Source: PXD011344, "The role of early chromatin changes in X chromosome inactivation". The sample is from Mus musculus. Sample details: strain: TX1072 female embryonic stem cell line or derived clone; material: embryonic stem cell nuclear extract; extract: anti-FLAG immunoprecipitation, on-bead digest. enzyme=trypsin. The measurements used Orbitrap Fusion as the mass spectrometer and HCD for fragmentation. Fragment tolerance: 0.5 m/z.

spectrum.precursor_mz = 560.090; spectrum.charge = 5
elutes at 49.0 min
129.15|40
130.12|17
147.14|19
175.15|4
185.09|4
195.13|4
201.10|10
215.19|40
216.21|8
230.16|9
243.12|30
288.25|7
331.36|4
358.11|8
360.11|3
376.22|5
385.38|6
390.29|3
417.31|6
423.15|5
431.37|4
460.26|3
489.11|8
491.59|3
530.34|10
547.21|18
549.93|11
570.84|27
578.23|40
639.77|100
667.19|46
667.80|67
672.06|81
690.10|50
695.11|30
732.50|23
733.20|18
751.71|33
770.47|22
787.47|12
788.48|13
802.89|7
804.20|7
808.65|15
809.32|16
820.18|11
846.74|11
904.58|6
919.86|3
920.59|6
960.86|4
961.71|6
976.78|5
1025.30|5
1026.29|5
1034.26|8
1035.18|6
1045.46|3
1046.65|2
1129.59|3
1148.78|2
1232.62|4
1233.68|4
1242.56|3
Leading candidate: LEMDLKDLEAHIDTANKNREEAIK
Assignment confidence: confident, 99%
Mods: none
Elemental formula: C118H198N34O42S
Monoisotopic mass: 2795.4124 Da
Share of listed intensity explained: 39%
Cleavages seen: 12 of 23
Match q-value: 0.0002
Protein match: Myosin-9 (Myh9, Q8VDD5)
Organism: Mus musculus
Precursor neutral mass: 2795.414 Da
Order not shown by the fragments: L1-E2, L8-A10, D13-E20, A22-I23
Fragment annotation: 129.15: y1-H2O, 147.14: y1, 215.19: a2, 243.12: b2, 331.36: y3, 460.26: y4, 489.11: b4, 547.21: y14+++, 570.84: y15+++ or b10-H2O++, 690.10: y18+++, 695.11: y12++, 732.50: y19+++, 751.71: y13++, 770.47: y20+++, 808.65: y21+++, 820.18: y14++, 976.78: y17++, 1034.26: y18++, 1233.68: b21++